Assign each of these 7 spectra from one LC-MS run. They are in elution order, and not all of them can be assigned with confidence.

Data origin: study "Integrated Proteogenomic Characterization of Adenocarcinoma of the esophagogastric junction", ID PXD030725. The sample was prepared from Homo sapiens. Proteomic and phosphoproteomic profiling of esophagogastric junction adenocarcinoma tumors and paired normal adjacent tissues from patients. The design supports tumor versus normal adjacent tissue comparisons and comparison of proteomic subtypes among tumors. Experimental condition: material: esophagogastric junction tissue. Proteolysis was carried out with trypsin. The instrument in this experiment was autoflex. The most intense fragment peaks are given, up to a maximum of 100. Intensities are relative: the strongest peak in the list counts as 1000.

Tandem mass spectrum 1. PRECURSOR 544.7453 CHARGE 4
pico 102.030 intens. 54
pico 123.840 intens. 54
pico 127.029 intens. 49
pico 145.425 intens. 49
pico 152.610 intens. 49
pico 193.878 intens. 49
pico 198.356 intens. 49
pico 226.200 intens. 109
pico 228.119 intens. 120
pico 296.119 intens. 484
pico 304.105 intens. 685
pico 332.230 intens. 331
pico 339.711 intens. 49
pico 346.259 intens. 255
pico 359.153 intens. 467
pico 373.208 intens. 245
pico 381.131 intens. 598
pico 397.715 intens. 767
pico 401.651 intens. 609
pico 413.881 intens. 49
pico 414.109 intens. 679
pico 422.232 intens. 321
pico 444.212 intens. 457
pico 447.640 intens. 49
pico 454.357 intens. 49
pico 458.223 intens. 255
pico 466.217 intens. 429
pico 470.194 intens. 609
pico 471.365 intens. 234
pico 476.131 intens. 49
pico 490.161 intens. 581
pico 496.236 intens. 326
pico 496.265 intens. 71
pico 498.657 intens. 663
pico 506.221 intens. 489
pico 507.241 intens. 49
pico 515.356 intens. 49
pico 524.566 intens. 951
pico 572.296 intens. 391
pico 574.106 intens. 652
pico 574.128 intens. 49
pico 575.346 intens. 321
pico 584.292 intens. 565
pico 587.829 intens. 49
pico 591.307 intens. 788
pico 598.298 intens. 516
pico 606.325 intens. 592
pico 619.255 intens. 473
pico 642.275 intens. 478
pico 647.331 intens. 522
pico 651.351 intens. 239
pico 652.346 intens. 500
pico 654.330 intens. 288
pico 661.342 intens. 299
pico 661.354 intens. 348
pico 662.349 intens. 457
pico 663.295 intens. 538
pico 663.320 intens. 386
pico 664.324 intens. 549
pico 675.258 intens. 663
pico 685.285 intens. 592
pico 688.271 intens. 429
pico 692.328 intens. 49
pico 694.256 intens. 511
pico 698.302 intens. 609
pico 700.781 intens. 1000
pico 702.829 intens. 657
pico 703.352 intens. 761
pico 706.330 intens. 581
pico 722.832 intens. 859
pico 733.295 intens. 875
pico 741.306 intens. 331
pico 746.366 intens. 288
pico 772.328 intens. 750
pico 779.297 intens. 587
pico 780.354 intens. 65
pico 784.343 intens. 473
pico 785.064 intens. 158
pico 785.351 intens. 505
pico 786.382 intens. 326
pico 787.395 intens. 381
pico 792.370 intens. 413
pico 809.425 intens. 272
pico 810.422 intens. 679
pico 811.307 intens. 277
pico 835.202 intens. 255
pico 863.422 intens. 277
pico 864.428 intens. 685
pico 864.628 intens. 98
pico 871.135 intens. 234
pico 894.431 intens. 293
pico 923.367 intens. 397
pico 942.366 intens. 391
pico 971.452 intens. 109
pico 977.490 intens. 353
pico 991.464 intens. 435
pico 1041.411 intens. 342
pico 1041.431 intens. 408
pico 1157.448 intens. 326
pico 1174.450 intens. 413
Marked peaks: none made
Candidates, best first: no reliable match

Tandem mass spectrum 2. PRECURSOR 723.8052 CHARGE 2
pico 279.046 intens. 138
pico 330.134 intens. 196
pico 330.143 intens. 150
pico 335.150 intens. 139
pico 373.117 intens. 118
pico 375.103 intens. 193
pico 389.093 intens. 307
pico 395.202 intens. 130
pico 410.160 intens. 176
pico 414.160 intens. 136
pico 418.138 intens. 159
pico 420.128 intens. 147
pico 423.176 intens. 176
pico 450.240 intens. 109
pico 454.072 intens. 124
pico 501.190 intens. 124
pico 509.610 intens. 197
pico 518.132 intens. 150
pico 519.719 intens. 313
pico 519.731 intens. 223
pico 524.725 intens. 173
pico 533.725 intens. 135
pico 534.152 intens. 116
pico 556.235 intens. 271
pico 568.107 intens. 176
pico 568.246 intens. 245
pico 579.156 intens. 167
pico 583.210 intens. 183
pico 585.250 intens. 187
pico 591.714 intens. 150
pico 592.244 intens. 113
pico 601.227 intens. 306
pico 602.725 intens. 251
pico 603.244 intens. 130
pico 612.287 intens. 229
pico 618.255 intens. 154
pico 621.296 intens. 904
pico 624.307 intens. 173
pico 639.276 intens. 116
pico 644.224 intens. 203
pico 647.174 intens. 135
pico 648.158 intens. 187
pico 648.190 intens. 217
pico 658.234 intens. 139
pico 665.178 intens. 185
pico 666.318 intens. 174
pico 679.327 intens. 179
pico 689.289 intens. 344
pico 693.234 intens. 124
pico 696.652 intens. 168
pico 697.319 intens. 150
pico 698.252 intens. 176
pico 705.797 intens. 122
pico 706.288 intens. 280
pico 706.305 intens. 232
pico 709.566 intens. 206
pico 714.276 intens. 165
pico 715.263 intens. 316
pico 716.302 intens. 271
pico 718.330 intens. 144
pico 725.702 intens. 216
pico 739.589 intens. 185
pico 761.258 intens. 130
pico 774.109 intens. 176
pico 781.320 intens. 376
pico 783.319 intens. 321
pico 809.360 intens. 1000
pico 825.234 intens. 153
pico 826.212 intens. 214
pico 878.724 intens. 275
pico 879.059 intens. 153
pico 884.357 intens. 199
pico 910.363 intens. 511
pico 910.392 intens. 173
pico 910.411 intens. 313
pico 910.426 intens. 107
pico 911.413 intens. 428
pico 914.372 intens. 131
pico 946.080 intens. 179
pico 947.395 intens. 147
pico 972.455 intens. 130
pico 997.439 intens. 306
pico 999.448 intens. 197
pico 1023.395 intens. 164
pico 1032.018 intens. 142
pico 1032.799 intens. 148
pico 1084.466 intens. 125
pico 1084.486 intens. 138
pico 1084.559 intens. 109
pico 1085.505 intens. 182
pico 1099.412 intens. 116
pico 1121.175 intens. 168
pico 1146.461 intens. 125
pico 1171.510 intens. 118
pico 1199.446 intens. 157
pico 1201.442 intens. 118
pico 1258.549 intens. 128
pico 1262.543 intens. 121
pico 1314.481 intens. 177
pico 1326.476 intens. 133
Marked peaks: y6 (809.36), y7 (910.41), y8 (997.44), b10-18 (947.40), y2 (335.15), y9-18^2 (533.73), y11 (1258.55), y9 (1084.47), y10 (1171.51)
Candidates, best first:
  STSSSSTPTEFC(cam)R - probable, 90%
Bond coverage: 7 of 12
Protein: Adhesion G-protein coupled receptor G7 (ADGRG7, Q96K78)

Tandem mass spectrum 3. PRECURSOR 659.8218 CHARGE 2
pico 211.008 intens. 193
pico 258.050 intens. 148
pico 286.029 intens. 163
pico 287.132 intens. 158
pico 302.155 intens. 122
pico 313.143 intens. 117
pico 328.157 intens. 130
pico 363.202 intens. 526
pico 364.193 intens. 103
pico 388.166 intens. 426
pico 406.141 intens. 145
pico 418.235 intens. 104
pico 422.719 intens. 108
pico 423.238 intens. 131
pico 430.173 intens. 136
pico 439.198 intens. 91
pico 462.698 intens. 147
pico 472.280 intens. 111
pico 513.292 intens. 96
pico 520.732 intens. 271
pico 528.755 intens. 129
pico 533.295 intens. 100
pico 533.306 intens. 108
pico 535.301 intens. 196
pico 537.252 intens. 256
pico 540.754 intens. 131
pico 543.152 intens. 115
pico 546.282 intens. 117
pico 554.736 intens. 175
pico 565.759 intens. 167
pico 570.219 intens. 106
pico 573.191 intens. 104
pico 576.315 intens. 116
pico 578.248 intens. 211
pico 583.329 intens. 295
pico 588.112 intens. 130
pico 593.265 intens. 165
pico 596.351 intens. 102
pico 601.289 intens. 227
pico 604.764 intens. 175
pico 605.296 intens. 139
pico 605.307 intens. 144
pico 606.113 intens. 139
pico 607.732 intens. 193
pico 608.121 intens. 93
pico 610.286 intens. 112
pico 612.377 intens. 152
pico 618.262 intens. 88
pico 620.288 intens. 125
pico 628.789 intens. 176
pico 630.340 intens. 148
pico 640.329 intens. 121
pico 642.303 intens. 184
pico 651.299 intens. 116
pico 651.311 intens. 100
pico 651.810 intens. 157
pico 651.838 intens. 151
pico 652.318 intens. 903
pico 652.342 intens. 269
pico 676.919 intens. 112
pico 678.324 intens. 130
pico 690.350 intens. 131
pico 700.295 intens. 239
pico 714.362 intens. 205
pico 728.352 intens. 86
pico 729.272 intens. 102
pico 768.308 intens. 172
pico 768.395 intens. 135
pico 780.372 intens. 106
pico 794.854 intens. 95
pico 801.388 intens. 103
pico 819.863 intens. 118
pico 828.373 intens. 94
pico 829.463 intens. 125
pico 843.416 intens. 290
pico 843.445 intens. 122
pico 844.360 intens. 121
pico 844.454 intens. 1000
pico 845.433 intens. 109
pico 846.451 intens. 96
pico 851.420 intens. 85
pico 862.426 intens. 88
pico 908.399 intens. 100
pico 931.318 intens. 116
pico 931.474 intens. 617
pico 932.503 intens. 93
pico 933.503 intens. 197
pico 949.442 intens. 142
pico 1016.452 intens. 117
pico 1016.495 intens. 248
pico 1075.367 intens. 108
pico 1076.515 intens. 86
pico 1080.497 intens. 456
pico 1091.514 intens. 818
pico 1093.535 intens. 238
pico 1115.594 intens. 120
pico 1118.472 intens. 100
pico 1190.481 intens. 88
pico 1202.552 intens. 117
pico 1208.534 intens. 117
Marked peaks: none made
Candidates, best first: unidentified

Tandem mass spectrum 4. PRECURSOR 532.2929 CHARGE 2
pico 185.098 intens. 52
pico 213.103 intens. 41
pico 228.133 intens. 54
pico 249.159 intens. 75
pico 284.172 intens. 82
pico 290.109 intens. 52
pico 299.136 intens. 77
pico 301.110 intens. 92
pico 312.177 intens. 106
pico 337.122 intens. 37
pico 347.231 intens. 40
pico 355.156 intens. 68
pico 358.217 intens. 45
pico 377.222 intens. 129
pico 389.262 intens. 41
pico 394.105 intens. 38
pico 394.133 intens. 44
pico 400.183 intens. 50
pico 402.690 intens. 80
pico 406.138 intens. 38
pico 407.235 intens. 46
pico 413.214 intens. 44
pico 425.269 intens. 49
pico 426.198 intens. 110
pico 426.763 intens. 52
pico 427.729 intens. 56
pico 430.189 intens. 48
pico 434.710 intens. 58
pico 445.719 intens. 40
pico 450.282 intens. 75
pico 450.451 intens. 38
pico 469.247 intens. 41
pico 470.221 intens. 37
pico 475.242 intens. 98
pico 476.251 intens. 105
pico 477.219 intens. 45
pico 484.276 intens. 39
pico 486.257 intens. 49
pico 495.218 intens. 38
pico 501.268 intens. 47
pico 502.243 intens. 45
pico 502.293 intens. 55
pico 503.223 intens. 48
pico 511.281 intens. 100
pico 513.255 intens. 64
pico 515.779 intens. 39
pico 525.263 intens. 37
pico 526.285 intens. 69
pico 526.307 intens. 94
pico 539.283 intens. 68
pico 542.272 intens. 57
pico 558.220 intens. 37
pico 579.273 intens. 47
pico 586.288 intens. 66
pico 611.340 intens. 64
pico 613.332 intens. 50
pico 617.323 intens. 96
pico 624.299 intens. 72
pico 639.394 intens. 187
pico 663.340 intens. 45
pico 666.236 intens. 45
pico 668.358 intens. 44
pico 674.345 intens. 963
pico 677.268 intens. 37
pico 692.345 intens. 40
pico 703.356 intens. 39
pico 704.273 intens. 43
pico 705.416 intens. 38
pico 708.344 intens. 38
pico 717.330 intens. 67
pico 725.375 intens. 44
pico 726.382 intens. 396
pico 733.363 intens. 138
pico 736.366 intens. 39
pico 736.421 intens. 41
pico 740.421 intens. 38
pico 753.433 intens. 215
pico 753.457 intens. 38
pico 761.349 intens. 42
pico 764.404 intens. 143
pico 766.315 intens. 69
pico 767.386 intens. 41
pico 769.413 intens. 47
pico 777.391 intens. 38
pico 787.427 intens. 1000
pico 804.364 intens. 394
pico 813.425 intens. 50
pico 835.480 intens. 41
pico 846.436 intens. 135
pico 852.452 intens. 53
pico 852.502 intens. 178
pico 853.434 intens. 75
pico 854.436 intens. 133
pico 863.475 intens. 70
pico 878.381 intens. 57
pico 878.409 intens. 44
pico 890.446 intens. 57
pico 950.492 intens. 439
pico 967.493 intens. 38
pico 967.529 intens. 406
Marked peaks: y7 (787.43), y6 (674.35), y8 (950.49), y5 (617.32), a2 (249.16), y4 (502.29), int(GDQV) (400.18), y7-18 (769.41)
Candidates, best first:
  IYIGDQVQK - likely, 75%

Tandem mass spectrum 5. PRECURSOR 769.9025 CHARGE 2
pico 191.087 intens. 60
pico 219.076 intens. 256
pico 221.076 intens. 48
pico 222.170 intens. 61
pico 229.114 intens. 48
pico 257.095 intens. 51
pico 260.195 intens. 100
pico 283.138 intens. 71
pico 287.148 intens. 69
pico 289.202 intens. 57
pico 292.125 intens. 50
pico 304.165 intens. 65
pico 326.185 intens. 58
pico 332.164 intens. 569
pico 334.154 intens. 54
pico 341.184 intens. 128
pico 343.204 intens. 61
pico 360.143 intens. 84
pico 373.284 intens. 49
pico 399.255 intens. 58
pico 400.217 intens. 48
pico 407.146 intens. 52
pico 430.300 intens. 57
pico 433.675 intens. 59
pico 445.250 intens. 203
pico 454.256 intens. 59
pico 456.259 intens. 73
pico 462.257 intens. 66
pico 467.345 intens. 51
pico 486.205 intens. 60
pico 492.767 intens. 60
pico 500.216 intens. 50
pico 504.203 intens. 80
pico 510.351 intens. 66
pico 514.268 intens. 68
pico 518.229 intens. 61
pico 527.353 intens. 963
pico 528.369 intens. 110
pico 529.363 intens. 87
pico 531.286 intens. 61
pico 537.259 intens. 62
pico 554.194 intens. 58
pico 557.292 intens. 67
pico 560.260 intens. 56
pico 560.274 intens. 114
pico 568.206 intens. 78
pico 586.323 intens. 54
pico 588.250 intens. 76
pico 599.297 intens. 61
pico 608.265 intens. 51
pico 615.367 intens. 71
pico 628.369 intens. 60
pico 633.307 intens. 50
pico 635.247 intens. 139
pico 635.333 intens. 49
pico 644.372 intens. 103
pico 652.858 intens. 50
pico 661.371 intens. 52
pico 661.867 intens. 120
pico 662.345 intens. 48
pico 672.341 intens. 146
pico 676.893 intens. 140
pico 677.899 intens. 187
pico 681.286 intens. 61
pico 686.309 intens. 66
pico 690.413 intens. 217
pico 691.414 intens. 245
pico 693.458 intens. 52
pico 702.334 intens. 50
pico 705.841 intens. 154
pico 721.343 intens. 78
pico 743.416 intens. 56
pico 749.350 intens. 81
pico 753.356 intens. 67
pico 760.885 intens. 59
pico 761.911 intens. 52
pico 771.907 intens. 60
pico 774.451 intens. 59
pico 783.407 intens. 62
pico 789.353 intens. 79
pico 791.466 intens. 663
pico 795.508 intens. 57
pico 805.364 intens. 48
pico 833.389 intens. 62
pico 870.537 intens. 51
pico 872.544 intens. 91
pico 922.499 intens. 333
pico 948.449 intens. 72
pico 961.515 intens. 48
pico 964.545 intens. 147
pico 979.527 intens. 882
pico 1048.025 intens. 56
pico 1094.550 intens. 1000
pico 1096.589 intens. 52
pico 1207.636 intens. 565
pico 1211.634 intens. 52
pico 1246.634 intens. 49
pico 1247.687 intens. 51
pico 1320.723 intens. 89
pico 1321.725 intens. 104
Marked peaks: none made
Candidates, best first: none found

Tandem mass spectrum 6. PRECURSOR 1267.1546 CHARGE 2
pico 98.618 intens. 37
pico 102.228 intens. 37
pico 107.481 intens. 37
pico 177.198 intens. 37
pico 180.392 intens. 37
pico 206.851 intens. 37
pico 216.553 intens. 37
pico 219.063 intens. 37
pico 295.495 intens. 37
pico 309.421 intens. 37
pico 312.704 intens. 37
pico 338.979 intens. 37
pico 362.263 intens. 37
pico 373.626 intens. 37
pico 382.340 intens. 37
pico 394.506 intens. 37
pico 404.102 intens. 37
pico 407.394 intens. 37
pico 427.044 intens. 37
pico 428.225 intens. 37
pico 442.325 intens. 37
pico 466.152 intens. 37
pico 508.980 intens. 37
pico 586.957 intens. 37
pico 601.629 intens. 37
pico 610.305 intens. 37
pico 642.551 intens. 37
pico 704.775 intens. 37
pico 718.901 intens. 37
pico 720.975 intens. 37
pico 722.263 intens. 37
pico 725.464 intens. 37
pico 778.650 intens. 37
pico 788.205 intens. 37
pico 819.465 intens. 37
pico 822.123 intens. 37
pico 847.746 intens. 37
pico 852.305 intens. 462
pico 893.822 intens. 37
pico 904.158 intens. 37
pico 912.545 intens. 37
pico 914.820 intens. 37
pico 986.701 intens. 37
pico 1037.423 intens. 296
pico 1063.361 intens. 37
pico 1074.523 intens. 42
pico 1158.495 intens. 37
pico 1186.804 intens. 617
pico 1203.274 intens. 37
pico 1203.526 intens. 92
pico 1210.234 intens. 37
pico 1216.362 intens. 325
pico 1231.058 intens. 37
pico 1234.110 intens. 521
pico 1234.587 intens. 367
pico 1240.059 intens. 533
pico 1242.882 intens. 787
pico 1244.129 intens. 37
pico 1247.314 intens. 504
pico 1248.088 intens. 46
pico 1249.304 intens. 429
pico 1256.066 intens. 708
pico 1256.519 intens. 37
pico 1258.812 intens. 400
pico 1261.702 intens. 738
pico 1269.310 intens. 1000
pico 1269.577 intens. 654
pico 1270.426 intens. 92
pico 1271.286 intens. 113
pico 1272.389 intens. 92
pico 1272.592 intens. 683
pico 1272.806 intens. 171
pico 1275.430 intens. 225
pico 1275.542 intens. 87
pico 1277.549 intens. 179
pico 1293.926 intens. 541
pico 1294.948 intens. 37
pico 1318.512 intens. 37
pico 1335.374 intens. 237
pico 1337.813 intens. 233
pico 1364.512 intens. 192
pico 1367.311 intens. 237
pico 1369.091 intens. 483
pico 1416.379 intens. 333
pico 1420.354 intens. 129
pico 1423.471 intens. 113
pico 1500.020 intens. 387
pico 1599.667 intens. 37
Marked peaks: none made
Candidates, best first: no reliable match

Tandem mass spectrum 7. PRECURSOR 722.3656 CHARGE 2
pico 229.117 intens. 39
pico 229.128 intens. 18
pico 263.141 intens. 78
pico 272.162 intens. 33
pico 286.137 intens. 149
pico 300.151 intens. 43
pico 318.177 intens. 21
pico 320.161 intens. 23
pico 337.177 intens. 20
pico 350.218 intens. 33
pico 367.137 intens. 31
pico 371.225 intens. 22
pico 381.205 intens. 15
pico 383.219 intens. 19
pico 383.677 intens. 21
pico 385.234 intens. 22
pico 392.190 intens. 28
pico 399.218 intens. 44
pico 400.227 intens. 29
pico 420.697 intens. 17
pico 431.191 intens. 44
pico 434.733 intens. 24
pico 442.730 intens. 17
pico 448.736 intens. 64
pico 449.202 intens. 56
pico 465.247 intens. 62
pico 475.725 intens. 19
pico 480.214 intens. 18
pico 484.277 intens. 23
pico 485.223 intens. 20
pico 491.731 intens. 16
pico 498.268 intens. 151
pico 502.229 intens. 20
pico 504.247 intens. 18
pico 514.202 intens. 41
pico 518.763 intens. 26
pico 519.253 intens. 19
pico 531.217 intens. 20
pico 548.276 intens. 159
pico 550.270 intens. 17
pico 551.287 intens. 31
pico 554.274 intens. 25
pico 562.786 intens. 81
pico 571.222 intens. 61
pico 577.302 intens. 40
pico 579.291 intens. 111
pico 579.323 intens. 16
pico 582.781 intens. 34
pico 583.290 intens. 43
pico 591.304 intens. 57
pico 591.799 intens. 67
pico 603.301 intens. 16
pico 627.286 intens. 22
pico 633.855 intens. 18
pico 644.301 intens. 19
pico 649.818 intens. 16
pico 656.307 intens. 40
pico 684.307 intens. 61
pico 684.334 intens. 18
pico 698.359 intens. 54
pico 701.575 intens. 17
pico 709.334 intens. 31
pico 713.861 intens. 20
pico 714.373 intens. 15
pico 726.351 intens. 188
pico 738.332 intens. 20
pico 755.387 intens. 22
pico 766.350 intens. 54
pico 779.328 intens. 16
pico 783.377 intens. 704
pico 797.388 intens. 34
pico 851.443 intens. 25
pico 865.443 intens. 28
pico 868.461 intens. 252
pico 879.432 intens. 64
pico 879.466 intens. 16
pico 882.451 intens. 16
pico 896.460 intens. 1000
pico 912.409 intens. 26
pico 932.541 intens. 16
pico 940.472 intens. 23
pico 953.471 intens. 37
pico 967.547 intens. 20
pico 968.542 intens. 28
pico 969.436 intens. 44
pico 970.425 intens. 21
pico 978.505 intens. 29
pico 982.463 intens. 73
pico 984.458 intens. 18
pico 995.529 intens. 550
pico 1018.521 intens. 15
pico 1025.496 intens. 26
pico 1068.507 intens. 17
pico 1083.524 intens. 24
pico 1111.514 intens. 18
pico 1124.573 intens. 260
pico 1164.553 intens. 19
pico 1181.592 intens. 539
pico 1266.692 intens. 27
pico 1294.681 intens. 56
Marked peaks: none made
Candidates, best first: not identified